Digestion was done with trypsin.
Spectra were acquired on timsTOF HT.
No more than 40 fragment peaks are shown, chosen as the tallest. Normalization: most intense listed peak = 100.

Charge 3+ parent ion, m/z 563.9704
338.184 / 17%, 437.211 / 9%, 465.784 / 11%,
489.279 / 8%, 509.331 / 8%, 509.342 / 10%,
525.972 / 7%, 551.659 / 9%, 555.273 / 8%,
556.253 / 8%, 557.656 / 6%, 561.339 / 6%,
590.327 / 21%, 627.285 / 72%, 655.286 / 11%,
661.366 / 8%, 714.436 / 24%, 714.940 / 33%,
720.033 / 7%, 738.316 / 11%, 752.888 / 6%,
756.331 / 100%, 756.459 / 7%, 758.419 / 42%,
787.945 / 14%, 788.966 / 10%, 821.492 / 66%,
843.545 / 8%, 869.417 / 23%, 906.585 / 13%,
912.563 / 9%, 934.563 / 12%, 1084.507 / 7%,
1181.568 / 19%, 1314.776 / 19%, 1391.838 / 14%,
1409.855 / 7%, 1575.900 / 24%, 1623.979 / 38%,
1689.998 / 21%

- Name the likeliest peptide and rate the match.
    GKPIIPSAGIEAW[+31.9898]YR (confidence 90%)

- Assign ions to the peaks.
  338.184 y2, 509.342 b5, 555.273 internal-PSAGIE, 556.253 y3, 627.285 y4, 738.316 y5-H2O, 752.888 y13++, 756.331 y5, 821.492 b9, 869.417 y6, 934.563 b10, 1084.507 y9, 1181.568 y10

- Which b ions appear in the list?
  b5, b9 and b10.

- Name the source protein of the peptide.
  Minor capsid protein (A0A6M4B9U3, Pseudomonas phage), residues 20 to 34.